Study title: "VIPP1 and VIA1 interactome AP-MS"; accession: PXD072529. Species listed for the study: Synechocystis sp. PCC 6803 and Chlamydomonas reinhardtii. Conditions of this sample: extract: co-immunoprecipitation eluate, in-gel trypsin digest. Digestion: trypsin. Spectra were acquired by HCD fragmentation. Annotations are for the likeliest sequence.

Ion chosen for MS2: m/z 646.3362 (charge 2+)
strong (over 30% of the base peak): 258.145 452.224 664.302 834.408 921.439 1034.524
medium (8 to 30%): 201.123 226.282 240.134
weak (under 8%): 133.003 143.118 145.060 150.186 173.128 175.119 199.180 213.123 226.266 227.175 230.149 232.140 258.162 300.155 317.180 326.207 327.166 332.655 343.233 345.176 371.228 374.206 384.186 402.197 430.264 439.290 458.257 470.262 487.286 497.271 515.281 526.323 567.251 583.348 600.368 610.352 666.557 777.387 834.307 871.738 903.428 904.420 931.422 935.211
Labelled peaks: 175.119: y1 | 232.140: y2 | 452.224: y4 | 567.251: y5 | 664.302: y6 | 332.655: y6^2 | 777.387: y7 | 834.408: y8 | 921.439: y9 | 1034.524: y10 | 145.060: b2 | 258.145: b3 | 371.228: b4 | 458.257: b5 | 515.281: b6 | 903.428: y9-18 | 904.420: y9-17 | 240.134: b3-18 | 497.271: b6-18 | 610.352: b7-18 | 230.149: a3 | 343.233: a4 | 430.264: a5 | 487.286: a6 | 173.128: LS-28 internal | 199.180: IL-28 internal | 201.123: LS internal | 227.175: IL internal
Suggested sequence: SGILSGLPDGYGR (secure, 99%)
Calculated monoisotopic mass: 1290.6568 Da | Mass error: +0.8 ppm